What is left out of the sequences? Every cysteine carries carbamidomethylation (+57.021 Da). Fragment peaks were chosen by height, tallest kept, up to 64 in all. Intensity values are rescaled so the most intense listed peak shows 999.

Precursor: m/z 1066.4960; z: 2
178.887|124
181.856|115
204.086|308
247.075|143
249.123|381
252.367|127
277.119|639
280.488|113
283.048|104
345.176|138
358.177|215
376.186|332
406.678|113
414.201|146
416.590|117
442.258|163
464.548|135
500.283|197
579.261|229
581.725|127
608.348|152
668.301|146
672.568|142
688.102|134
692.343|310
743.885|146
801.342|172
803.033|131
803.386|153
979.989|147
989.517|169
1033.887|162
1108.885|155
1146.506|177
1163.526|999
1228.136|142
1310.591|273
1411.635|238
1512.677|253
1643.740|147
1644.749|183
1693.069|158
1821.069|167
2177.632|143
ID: EFVLMTTFPNMELTDESK
Chance of being right: 0.99
Modified residues: none | Calculated mass: 2130.9853 Da | Precursor error: -3.7 ppm | Intensity explained: 52% | Bonds covered: 9 of 17 | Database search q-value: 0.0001 | Source protein: NSFL1 cofactor p47 (NSFL1C, A0A671WXW5) | Protein positions: 340-357 | Order not fixed by the main ion series: E1-F2, P9-E12, T14-K18
Ions assigned:
178.887|124 <unassigned>
181.856|115 <unassigned>
204.086|308 <unassigned>
247.075|143 <unassigned>
249.123|381 <a2>
252.367|127 <unassigned>
277.119|639 <b2>
280.488|113 <unassigned>
283.048|104 <unassigned>
345.176|138 <y3-H2O>
358.177|215 <b3-H2O>
376.186|332 <b3>
406.678|113 <unassigned>
414.201|146 <unassigned>
416.590|117 <unassigned>
442.258|163 <unassigned>
464.548|135 <unassigned>
500.283|197 <unassigned>
579.261|229 <y5>
581.725|127 <unassigned>
608.348|152 <unassigned>
668.301|146 <unassigned>
672.568|142 <unassigned>
688.102|134 <unassigned>
692.343|310 <y6>
743.885|146 <unassigned>
801.342|172 <unassigned>
803.033|131 <unassigned>
803.386|153 <y7-H2O>
979.989|147 <unassigned>
989.517|169 <unassigned>
1033.887|162 <unassigned>
1108.885|155 <unassigned>
1146.506|177 <y10-NH3>
1163.526|999 <y10>
1228.136|142 <unassigned>
1310.591|273 <y11>
1411.635|238 <y12>
1512.677|253 <y13>
1643.740|147 <y14>
1644.749|183 <y14 isotope>
1693.069|158 <unassigned>
1821.069|167 <unassigned>
2177.632|143 <unassigned>

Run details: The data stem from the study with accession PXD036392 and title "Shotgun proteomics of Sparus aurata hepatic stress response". This sample is of Sparus aurata origin. Experimental condition: material: liver; trial: overcrowding; time: 54 days. The proteins underwent trypsin digestion. The measurements were made on Q Exactive.